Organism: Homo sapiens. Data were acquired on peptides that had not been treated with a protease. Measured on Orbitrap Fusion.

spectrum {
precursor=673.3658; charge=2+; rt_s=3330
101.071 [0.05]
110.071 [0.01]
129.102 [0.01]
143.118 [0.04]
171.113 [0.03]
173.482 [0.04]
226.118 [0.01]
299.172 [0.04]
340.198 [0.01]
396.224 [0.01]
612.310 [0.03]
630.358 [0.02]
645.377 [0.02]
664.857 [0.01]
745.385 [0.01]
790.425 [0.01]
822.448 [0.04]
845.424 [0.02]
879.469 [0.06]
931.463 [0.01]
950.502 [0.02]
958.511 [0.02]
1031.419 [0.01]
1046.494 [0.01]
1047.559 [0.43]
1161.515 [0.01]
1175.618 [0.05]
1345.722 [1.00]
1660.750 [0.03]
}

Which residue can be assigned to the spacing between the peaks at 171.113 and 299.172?
The two peaks differ by 128.059; this matches glutamine (Q), residue mass 128.059.

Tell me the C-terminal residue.
Alanine, A.

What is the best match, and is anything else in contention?
GLQPAGPLGQSHLA
Confidence in the match: very high, 99%
Next best: n/a

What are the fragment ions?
[(340.198, "y3"), (612.310, "y6"), (822.448, "y8"), (879.469, "y9"), (950.502, "y10"), (1047.559, "y11"), (1175.618, "y12"), (171.113, "b2"), (299.172, "b3"), (396.224, "b4"), (143.118, "a2"), (664.857, "precursor-NH3++"), (1345.722, "precursor"), (226.118, "int. PAG"), (101.071, "imm(Q)"), (110.071, "imm(H)")]

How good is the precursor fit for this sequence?
The m/z calculates to 673.3648, so the error is +1.5 ppm.

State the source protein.
Mitotic deacetylase-associated SANT domain protein (MIDEAS, Q6PJG2), residues 289 to 302.

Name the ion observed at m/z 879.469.
m/z 879.469 is identified as y9, representing the last 9 residues (GPLGQSHLA), charge 1+.

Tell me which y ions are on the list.
y3, y6, y8, y9, y10, y11 and y12.